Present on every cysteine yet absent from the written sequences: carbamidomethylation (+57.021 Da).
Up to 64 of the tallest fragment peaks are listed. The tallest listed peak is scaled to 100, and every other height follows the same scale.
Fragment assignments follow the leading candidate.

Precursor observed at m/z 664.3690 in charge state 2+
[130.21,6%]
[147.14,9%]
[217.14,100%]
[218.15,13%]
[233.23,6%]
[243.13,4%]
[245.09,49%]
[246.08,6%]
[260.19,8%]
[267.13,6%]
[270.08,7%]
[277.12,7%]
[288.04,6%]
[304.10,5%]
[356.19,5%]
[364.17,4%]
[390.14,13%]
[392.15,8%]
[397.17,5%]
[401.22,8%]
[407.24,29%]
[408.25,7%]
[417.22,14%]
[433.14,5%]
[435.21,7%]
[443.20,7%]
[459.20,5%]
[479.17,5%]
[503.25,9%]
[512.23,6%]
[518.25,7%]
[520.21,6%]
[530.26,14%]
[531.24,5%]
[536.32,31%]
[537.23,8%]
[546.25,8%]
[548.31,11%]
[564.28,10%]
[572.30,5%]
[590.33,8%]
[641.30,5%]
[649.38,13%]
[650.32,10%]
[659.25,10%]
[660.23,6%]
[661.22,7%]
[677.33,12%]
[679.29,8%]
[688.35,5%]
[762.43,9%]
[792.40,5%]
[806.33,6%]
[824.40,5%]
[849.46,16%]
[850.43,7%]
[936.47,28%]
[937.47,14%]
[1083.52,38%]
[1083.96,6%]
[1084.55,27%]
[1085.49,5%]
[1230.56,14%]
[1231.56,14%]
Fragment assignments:
147.14,y1
217.14,a2
243.13,y2-NH3
245.09,b2
260.19,y2
364.17,a3
390.14,y3-NH3
392.15,b3
407.24,y3
408.25,y3 isotope
479.17,b4
518.25,y4-H2O
536.32,y4
537.23,y4 isotope
548.31,b5-H2O
649.38,y5
661.22,b6-H2O
679.29,b6
762.43,y6
792.40,b7
849.46,y7
850.43,y7 isotope
936.47,y8
937.47,y8 isotope
1083.52,y9
1230.56,y10
1231.56,y10 isotope
Assignment: PFFSSLIEFIK (0.99)
Precursor mass error: +0.8 ppm | Share of listed intensity explained: 62% | Bond coverage: 10 of 10 | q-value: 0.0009 | Protein match: Nucleoside diphosphate kinase (ndk, Q116S1) | Measured neutral mass: 1326.723 Da | Order not fixed by the main ion series: none

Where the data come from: The sample was prepared from Trichodesmium erythraeum IMS101. Proteins were subjected to digestion with trypsin. Acquired on Orbitrap Fusion. MS2 resolution: low (0.5 m/z tolerance).